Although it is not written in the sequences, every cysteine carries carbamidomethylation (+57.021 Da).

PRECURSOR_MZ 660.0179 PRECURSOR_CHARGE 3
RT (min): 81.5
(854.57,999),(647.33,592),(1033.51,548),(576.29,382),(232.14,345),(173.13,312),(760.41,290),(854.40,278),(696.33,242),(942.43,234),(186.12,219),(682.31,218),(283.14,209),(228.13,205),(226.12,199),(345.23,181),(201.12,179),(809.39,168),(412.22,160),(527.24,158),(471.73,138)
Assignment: SITVIGGGFLGSELACALGR
ID confidence: high, 90%
Modifications: only the fixed ones | Chemical formula: C86H144N24O27S | Error: -1.8 ppm | Bonds covered: 7 of 19 | Protein match: Apoptosis-inducing factor 1, mitochondrial (Aifm1, Q9Z0X1) | Taxon: Mus musculus | Observed mass: 1977.032 Da
Annotation: a2 (173.13) | b2 (201.12) | int. IGG (228.13) | y2 (232.14) | y3 (345.23) | y5 (576.29) | y6 (647.33) | y7 (760.41) | y10 (1033.51)

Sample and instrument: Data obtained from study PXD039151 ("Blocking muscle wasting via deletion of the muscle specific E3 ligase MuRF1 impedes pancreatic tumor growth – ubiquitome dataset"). The sample comes from Mus musculus. The study asks whether the muscle-specific E3 ubiquitin ligase MuRF1 is required for muscle wasting caused by pancreatic cancer. Wild-type and MuRF1 knockout mice received orthotopic KPC pancreatic tumor cells or saline (sham), and tibialis anterior muscles were collected over tumor progression. This dataset covers the ubiquitinome, measured on pooled muscle samples per group. Experimental condition: material: tibialis anterior muscle (pooled); extract: diGly (K-ε-GG) ubiquitin remnant peptide enrichment. Proteolysis: trypsin. Acquisition details: instrument Orbitrap Fusion Lumos, fragmentation HCD.